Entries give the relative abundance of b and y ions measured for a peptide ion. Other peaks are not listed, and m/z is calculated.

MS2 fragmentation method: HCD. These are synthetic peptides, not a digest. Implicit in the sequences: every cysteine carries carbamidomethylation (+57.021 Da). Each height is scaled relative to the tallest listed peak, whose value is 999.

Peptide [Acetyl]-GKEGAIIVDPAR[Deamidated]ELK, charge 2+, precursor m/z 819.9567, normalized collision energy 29
147.113  310 [y1], 228.134  170 [b2], 260.197  150 [y2], 357.177  470 [b3], 389.239  180 [y3], 414.198  140 [b4], 485.235  410 [b5], 598.320  779 [b6]
711.404  390 [b7], 714.414  999 [y6], 810.472  100 [b8], 829.441  180 [y7], 925.499  759 [b9], 928.510  450 [y8], 1041.594  709 [y9], 1154.678  190 [y10]
1282.737  130 [y12]

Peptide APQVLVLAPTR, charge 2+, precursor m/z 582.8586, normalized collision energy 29
169.097  130 [b2], 175.119  50 [y1], 297.156  210 [b3], 373.219  190 [y3], 396.224  320 [b4], 444.257  450 [y4], 509.308  210 [b5], 547.340  410 [y10^2+]
557.341  619 [y5], 608.377  140 [b6], 656.409  799 [y6], 721.461  120 [b7], 769.493  999 [y7], 792.498  40 [b8], 868.561  500 [y8], 996.620  320 [y9]

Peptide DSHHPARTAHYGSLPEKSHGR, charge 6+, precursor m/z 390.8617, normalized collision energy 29
175.119  100 [y1], 185.103  60 [y3^2+], 203.066  10 [b2], 228.619  50 [y4^2+], 232.140  210 [y2], 239.096  10 [b4^2+], 270.812  340 [y7^3+], 292.667  140 [y5^2+]
340.125  160 [b3], 357.188  150 [y6^2+], 369.199  230 [y3], 370.844  170 [b10^3+], 405.714  999 [y7^2+], 425.199  60 [b11^3+], 444.206  260 [b12^3+], 451.715  20 [b8^2+]
456.231  709 [y4], 473.217  180 [b13^3+], 477.184  120 [b4], 480.244  10 [y13^3+], 487.234  150 [b9^2+], 534.283  50 [y10^2+], 555.763  669 [b10^2+], 584.326  549 [y5]
621.991  20 [y17^3+], 637.295  30 [b11^2+], 665.805  50 [b12^2+], 709.321  40 [b13^2+], 713.369  390 [y6], 810.422  80 [y7], 973.460  100 [b9]

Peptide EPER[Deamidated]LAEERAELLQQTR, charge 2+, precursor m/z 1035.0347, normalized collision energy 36
175.119  869 [y1], 227.103  120 [b2], 276.167  290 [y2], 356.145  30 [b3], 404.225  250 [y3], 532.284  250 [y4], 557.820  519 [y9^2+], 622.341  999 [y10^2+]
645.368  390 [y5], 686.863  70 [y11^2+], 722.381  320 [y12^2+], 758.452  819 [y6], 778.923  709 [y13^2+], 857.466  270 [y14^2+], 887.495  340 [y7], 921.987  50 [y15^2+]
958.532  679 [y8], 970.513  959 [y16^2+], 1114.633  190 [y9], 1243.675  190 [y10], 1443.755  120 [y12]

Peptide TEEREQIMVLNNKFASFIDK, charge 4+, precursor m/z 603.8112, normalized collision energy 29
147.113  110 [y1], 231.098  330 [b2], 262.140  240 [y2], 357.194  10 [y9^3+], 375.224  70 [y3], 387.175  340 [b6^2+], 414.219  10 [y7^2+], 443.717  150 [b7^2+]
478.266  10 [y8^2+], 509.237  80 [b8^2+], 516.241  30 [b4], 522.292  50 [y4], 535.287  70 [y9^2+], 558.771  30 [b9^2+], 592.309  260 [y10^2+], 609.324  170 [y5]
645.284  60 [b5], 648.851  539 [y11^2+], 680.361  200 [y6], 685.035  90 [y17^3+], 698.385  719 [y12^2+], 728.049  999 [y18^3+], 763.905  859 [y13^2+], 771.063  410 [y19^3+]
773.342  639 [b6], 820.447  150 [y14^2+], 827.430  400 [y7], 886.427  440 [b7], 955.525  60 [y8], 1017.467  140 [b8], 1019.507  50 [b17^2+], 1069.568  60 [y9]
1116.535  50 [b9], 1183.611  60 [y10], 1296.695  60 [y11]

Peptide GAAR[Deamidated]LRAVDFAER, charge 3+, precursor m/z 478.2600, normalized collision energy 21
129.066  70 [b2], 175.119  20 [y1], 261.637  80 [y4^2+], 304.162  70 [y2], 313.690  110 [b6^2+], 319.151  100 [y5^2+], 349.209  100 [b7^2+], 368.685  100 [y6^2+]
375.199  220 [y3], 398.743  100 [b8^2+], 404.203  30 [y7^2+], 522.267  400 [y4], 538.796  20 [y9^2+], 617.339  70 [y10^2+], 626.373  130 [b6], 637.294  999 [y5]
652.857  380 [y11^2+], 697.410  270 [b7], 736.362  210 [y6], 796.479  30 [b8], 807.400  190 [y7], 911.506  30 [b9]